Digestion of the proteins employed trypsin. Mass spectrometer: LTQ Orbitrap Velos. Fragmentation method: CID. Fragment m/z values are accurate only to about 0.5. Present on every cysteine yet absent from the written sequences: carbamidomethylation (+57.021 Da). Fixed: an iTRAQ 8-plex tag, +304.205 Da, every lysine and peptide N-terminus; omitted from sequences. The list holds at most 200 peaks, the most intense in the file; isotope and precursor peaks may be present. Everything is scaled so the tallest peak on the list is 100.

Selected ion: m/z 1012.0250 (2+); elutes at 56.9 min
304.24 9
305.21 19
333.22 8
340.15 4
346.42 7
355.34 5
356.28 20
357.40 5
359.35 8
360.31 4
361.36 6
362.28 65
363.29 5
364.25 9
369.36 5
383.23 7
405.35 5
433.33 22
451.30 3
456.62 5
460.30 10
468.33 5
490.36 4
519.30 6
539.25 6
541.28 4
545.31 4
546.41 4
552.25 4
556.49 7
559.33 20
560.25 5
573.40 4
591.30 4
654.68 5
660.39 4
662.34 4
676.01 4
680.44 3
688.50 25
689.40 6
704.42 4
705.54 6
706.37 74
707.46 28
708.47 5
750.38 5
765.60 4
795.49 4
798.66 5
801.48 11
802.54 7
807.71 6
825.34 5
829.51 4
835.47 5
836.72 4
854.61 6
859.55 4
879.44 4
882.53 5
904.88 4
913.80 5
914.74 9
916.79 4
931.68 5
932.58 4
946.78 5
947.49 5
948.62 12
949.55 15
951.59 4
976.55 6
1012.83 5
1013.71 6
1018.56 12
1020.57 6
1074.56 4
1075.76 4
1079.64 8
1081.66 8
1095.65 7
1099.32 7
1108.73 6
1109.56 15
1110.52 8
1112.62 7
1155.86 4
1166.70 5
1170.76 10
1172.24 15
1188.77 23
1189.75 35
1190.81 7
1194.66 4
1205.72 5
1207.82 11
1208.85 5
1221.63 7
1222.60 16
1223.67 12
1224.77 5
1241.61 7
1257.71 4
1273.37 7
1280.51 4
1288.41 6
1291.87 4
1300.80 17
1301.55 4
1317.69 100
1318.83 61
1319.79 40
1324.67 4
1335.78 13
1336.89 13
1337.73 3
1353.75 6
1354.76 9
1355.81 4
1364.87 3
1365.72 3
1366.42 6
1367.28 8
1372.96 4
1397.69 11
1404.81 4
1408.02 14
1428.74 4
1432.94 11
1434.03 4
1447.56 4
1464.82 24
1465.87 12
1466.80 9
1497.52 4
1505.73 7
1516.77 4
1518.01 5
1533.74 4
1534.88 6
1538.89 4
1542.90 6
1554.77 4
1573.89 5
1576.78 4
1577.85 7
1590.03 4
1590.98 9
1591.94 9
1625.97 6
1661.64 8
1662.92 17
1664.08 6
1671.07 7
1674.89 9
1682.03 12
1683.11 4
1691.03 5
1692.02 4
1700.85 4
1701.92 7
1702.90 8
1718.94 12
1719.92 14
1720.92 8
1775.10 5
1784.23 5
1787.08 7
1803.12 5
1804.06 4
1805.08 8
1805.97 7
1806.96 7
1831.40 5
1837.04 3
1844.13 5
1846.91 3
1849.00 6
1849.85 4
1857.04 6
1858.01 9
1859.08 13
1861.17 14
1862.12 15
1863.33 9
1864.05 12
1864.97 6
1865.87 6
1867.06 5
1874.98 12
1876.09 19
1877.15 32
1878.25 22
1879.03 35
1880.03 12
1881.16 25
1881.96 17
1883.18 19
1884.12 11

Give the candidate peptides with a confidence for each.
GAGTDENCLIEILASR, firm, 99%

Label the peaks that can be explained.
333.22 y3; 362.28 b1; 363.29 b1+i; 405.35 a2; 433.33 b2; 490.36 b3; 559.33 y5; 560.25 y5+i; 573.40 b4-H2O; 591.30 b4; 688.50 y6 or b5-H2O; 706.37 b5; 707.46 b5+i; 801.48 y7; 802.54 y7+i; 835.47 b6; 914.74 y8; 949.55 b7; 1074.56 y9; 1109.56 b8; 1110.52 b8+i; 1188.77 y10; 1222.60 b9; 1223.67 b9+i; 1317.69 y11; 1318.83 y11+i; 1335.78 b10; 1336.89 b10+i; 1464.82 b11; 1465.87 b11+i; 1516.77 y13-NH3; 1533.74 y13; 1577.85 b12; 1662.92 a13; 1849.00 b15; 1849.85 b15+i

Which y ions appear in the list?
y3, y5, y7, y8, y9, y10, y11 and y13.

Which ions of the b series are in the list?
b1, b2, b3, b4, b5, b6, b7, b8, b9, b10, b11, b12 and b15.